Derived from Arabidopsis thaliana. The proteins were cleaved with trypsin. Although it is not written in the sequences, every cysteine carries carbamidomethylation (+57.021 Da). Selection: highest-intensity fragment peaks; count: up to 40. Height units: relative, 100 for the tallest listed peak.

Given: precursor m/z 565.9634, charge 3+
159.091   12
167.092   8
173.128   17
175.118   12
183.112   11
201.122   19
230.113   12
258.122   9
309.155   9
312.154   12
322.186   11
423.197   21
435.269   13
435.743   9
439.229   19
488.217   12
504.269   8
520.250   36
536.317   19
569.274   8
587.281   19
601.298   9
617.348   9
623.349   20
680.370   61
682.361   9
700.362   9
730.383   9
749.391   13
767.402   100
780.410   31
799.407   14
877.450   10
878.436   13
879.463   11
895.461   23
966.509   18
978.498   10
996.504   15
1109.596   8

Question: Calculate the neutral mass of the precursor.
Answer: The calculation (m/z − 1.00728) × 3 returns 1694.868 Da.

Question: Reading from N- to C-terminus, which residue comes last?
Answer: Arginine (R)

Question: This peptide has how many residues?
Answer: 15 amino acid residues.

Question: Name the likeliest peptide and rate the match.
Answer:
1. VTEWALTQSGSTLFR, probability 99%

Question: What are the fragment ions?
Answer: 175.118: y1, 322.186: y2, 435.269: y3, 536.317: y4, 623.349: y5, 680.370: y6, 767.402: y7, 895.461: y8, 996.504: y9, 1109.596: y10, 201.122: b2, 587.281: b5, 700.362: b6, 749.391: y7-H2O, 877.450: y8-H2O, 878.436: y8-NH3, 439.229: y8-H2O(2+), 978.498: y9-H2O, 183.112: b2-H2O, 312.154: b3-H2O, 569.274: b5-H2O, 173.128: a2, 230.113: internal TQ, 258.122: internal WA, 159.091: imm. W

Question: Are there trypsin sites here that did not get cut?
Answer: No, none.

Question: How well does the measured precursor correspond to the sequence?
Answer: Compared with the calculated m/z (565.9615), the error amounts to +3.3 ppm.

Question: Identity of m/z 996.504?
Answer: m/z 996.504 is identified as y9, representing the last 9 residues (TQSGSTLFR), charge 1+.